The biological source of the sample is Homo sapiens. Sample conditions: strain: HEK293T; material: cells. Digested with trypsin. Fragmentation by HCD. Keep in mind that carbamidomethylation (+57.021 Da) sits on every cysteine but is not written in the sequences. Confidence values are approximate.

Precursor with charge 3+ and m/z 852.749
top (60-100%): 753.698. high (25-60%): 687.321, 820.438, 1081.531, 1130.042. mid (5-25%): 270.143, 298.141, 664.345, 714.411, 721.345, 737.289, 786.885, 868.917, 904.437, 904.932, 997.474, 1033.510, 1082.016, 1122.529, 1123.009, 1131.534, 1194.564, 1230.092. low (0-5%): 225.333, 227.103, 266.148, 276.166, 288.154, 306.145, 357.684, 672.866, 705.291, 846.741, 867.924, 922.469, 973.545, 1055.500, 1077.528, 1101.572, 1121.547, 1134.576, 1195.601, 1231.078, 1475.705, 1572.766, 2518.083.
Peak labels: y5 687.321 | y16++ 868.917 | y17++ +A 904.437 | y18++ +W 997.474 | y20++ +PA 1081.531 | y21++ +P 1130.042 | y21+++ 753.698 | y22++ +E 1194.564 | y23++ +A 1230.092 | b3 +PAE 298.141 | y21-NH3++ 1121.547 | a3 270.143 | precursor-H2O+++ 846.741 | internal-EP 227.103 | internal-PPA 266.148 | y17++ 13C 904.932
Best candidate: PAEPPAWAGGARPGPGVWDPNWDR, probability 90%
Modifications: none
Elemental formula: C117H162N34O32
Calculated monoisotopic mass: 2555.2094 Da
Bonds covered: 8 of 23
Protein: Serine/threonine-protein phosphatase PGAM5, mitochondrial (PGAM5, Q96HS1)
Species: Homo sapiens